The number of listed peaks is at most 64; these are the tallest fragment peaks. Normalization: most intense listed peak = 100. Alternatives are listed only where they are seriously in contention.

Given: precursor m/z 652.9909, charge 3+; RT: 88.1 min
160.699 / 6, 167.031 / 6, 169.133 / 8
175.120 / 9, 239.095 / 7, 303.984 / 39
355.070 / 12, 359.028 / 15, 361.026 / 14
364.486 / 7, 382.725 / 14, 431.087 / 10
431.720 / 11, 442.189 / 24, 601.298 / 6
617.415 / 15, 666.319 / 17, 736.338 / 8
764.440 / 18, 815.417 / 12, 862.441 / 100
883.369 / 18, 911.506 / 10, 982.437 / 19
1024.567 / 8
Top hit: LAM[Oxidation]QEFM[Oxidation]VLPVGAESFR, probability 90%
Mods: oxidation on M3 and oxidation on M7; Precursor error: +1.2 ppm; Taxon: Danio rerio; Order not shown by the fragments: L1-F6, P10-V11, G12-F16
Matched peaks: 175.12 y(1), 666.32 y(6), 862.44 y(8), 431.72 y(8)²⁺, 736.34 b(6), 883.37 b(7), 982.44 b(8)

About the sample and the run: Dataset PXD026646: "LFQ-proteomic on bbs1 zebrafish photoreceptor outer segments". Organism: Danio rerio. Recorded for this sample: material: photoreceptor outer segments (retina); genotype: wild type sibling; time: adult, 5 months; extract: sucrose gradient enriched outer segments. Protease for the digest: trypsin. Recorded with HCD fragmentation (instrument: Q Exactive HF).